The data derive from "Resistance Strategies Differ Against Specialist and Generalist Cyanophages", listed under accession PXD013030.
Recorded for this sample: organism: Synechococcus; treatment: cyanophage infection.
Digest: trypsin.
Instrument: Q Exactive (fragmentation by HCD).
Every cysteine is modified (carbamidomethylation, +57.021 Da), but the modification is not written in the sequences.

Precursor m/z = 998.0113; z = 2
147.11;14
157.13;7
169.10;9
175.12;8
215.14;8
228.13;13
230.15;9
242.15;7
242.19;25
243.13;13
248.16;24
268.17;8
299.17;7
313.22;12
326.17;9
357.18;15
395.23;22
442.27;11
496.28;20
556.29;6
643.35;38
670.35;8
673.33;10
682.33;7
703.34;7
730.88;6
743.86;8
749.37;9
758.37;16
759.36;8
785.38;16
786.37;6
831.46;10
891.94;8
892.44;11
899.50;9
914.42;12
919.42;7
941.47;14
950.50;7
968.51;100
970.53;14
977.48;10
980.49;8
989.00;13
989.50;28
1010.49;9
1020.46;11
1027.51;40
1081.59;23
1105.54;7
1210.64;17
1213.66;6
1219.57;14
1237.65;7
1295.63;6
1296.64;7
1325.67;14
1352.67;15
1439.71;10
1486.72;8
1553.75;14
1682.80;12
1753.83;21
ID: LKAENNDELPLDFTFTK, probability 99%
Fragment assignments:
147.11 y1
215.14 int. EL-CO
230.15 y2-H2O
242.19 b2
243.13 int. EL
248.16 y2
313.22 b3
326.17 int. PLD
395.23 y3
442.27 b4
496.28 y4
643.35 y5
670.35 b6
758.37 y6
785.38 b7
914.42 b8
941.47 y16²⁺
950.50 y8-H2O
968.51 y8
989.00 precursor-H2O²⁺
989.50 precursor-NH3²⁺
1010.49 b9-NH3
1027.51 b9
1081.59 y9
1210.64 y10
1237.65 b11
1325.67 y11
1352.67 b12
1439.71 y12
1553.75 y13
1682.80 y14
1753.83 y15